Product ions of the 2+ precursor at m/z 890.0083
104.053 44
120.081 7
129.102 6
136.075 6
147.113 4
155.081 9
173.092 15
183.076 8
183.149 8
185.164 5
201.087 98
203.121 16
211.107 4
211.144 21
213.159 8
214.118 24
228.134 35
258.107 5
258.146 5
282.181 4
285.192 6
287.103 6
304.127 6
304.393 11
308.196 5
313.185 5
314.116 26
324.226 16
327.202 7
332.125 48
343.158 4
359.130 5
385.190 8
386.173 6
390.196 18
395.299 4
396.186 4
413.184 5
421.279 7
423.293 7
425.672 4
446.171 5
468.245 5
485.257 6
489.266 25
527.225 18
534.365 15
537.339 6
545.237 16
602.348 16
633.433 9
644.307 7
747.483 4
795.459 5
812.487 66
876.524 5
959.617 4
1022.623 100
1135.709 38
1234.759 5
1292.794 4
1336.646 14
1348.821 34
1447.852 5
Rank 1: EAMVGGVLPLPLIVNEK
Match confidence: 99%
Modified residues: none
Chemical formula: C81H139N19O23S
Monoisotopic mass: 1778.0012 Da
Precursor error: +0.5 ppm
Backbone bonds with an ion: 11 of 16
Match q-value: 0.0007
From protein: UTP--glucose-1-phosphate uridylyltransferase (PCOR1329_LOCUS18765, A0ABN9RD88)
Position in protein: 364-380
Observed mass: 1778.002 Da
Order not shown by the fragments: E1-A2, P9-L10, P11-L12, N15-E16
Fragment matches:
mz,ion
104.053,immonium M
129.102,y1-H2O
147.113,y1
173.092,a2
183.076,b2-H2O
183.149,int LP-CO
185.164,int VL-CO
201.087,b2
211.144,int LP
213.159,int VL
214.118,int VN
258.146,y2-H2O
304.127,a3
308.196,int PLP
313.185,int VGGV
314.116,b3-H2O
324.226,int LPL
327.202,int IVN
332.125,b3
343.158,int VNE
390.196,y3
413.184,b4-H2O
421.279,int LPLP
423.293,int VLPL
489.266,y4
527.225,b6-H2O
534.365,int PLPLI
537.339,int PLIVN
545.237,b6
602.348,y5
633.433,int PLPLIV
644.307,b7
795.459,y7-NH3
812.487,y7
1022.623,y9
1135.709,y10
1234.759,y11
1348.821,y13

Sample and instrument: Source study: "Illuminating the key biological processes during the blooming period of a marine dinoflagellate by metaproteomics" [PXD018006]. The analysed material came from Prorocentrum donghaiense. Recorded for this sample: material: cells (field phytoplankton); setting: coastal sea, dinoflagellate bloom area; extract: tryptic peptides, high-pH reversed-phase fraction. Proteins were digested with trypsin. These are HCD spectra acquired on Q Exactive HF.